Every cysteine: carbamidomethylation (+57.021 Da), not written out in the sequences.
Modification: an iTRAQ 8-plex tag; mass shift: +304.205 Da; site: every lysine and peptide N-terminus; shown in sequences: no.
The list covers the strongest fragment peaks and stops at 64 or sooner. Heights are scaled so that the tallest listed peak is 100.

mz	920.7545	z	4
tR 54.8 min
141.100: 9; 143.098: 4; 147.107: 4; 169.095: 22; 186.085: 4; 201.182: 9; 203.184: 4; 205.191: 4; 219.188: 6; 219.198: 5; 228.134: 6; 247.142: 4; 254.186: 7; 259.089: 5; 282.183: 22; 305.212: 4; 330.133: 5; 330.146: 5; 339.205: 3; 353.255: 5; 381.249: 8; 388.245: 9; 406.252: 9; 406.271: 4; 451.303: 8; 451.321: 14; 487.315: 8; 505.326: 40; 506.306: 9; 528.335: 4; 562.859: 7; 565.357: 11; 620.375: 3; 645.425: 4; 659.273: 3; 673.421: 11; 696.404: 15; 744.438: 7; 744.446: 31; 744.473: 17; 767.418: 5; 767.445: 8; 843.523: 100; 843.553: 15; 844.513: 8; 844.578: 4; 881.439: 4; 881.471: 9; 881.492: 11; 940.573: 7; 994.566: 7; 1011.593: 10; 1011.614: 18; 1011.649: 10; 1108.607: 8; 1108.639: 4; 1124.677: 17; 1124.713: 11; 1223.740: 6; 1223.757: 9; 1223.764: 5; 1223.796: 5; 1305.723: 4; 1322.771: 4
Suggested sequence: TVPAAVPAIVFLSGGQSEEEATLNLNAMNK - secure, 99%
PTMs: only the fixed ones
Error: +3.7 ppm
Matched intensity: 56%
Backbone bonds with an ion: 15 of 29
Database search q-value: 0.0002
Peak annotations:
843.523  b6
505.326  b2
744.446  b5
282.183  internal PAI
1011.614  b8
696.404  y3
451.321  y1
881.492  y5
673.421  b4
565.357  y2
1124.713  b9
381.249  internal VPAI
1108.607  y7
487.315  b2-H2O
767.445  y4
940.573  b7
994.566  y6
228.134  internal LN
1223.764  b10
305.212  cleaved tag
1305.723  y9-NH3
645.425  a4
247.142  internal VF
339.205  internal VPAA

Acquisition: Biological source: Arachis hypogaea. Sample details: run type: fraction series; material: shell; extract: high-pH reversed-phase peptide fraction; itraq channels: mixed treatment conditions. The protein sample was treated with trypsin for digestion. The spectra were recorded on TripleTOF 5600.